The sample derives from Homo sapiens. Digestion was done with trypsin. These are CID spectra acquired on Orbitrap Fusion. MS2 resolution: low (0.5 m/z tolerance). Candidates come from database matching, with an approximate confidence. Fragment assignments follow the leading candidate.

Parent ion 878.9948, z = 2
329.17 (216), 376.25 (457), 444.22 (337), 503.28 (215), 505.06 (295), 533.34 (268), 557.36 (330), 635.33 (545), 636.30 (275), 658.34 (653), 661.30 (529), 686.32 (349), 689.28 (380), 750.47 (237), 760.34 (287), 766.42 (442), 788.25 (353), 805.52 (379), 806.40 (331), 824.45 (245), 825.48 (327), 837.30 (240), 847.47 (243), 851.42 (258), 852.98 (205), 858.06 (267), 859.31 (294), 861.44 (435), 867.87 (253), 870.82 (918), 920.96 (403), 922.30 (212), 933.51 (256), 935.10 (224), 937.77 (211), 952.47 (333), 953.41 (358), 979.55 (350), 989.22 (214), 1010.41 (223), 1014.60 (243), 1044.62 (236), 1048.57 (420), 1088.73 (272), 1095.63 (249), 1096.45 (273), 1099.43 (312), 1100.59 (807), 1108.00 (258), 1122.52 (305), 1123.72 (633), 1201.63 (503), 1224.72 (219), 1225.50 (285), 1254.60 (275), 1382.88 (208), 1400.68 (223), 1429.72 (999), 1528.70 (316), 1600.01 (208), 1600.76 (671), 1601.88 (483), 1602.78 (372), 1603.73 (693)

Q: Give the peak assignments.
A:
y1 +K(+229.16) 376.25
y3 +MQ 635.33
y5 +GI 805.52
y6 +Q 933.51
y7 +Y 1096.45
y8 +Q 1224.72
y9²⁺ +F 686.32
b1 +(+229.16)-V 329.17
b3 +GF 533.34
b4 +Q 661.30
b5 +Y 824.45
b6 +Q 952.47
b8 +GI 1122.52
y3 iso1 636.30

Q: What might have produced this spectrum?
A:
1. (+229.16)-VGFQYQGIMQK(+229.16) - 99%

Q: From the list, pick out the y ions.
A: y1, y3, y5, y6, y7, y8 and y9.

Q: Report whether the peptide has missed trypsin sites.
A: Missed sites: 0.

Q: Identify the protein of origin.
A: YLP motif-containing protein 1 (YLPM1, P49750), residues 398 to 408.